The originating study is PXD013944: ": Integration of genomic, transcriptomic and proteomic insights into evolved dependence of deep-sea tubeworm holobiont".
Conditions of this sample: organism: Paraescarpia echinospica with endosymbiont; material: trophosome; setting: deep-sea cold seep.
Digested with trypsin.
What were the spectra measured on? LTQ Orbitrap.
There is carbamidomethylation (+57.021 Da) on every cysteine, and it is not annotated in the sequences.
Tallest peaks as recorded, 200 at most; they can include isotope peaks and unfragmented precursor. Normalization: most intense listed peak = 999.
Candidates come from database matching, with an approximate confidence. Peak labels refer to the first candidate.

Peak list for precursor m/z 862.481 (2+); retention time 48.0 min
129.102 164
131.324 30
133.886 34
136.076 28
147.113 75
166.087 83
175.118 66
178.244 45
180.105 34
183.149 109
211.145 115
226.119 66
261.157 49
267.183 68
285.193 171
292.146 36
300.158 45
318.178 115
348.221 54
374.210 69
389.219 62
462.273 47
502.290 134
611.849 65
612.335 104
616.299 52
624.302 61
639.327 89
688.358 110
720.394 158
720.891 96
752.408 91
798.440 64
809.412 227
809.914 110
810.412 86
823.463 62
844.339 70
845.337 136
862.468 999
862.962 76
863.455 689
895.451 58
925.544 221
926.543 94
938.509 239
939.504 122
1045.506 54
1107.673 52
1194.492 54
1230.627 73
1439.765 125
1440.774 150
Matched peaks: y1-18 129.102, imm Y 136.076, y1 147.113, y2 261.157, b3-18 267.183, b3 285.193, int(IAD) 300.158, y3 318.178, int(PLY) 374.210, y4 389.219, int(PLYQH) 639.327, y7 688.358, y13^2+ 720.394, y13^2+ isotope 720.891, int(PLYQHI) 752.408, y15^2+ 798.440, y9 938.509, y9 isotope 939.504, y13 1439.765, y13 isotope 1440.774
Sequence: KGVPLYQHIADLAGNK
Chance of being right: 99%
Not ruled out: nothing close
Formula: C78H126N22O22 | Explained intensity: 33% | Bond coverage: 8 of 15 | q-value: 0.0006 | Residues whose order the peaks leave open: G2-V3, P4-Q7, H8-I9, A10-L12